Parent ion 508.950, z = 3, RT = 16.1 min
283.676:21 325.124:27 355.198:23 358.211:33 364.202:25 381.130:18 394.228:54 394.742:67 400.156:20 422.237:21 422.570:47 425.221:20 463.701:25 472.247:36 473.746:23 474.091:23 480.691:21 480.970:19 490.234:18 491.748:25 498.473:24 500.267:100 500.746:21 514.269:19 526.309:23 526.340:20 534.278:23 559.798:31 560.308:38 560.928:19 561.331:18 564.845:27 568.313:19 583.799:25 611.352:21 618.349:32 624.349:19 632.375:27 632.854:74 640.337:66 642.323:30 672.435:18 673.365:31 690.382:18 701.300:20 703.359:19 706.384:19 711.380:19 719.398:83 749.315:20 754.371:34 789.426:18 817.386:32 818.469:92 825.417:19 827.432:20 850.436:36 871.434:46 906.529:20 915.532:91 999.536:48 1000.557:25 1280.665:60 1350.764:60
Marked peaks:
| m/z | ion |
|---|---|
| 394.228 | y7 2+ |
| 999.536 | y9 +PD |
| 500.267 | y9 2+ |
| 632.854 | y11 2+ +HK |
| 422.237 | y11 3+ |
| 706.384 | y12 2+ +F |
| 526.309 | b4 |
| 640.337 | b11 2+ |
| 491.748 | y9-NH3 2+ |
Possible peptides:
1) LFHKPDDRVNGVK (high)
Explained intensity: 21%
Neutral mass: 1523.828 Da

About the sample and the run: Species of origin: Arabidopsis thaliana. Recorded for this sample: material: seedlings; time: 10 days; extract: anti-GFP immunoprecipitation. The digestion used trypsin. The measurements used timsTOF Pro as the mass spectrometer and CID for fragmentation.